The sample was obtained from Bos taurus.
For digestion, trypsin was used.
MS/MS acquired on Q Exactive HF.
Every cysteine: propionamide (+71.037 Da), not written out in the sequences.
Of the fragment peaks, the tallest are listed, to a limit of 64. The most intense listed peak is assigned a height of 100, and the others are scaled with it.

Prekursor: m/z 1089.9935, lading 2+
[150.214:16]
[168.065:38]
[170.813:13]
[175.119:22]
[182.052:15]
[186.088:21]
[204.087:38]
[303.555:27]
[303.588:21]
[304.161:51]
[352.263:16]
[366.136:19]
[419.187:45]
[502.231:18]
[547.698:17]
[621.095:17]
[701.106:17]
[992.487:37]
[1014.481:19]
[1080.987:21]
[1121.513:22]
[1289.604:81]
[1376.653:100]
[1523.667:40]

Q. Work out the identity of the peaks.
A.
mz,ion
175.119,y1 +R
304.161,y2 +E
419.187,y3 +D
992.487,y8
1121.513,y9 +E
1289.604,y11 +PA
1376.653,y12 +S
1523.667,y13 +M[+15.9949]
186.088,b2 +GQ
1080.987,precursor-18^2

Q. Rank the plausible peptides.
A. GQLGNWM[+15.9949]SPAEFQQAVDER
Reliability: secure

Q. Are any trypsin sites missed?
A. No missed cleavages.

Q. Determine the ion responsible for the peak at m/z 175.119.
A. The signal at m/z 175.119 corresponds to y1, namely the last residue (R), charge 1+.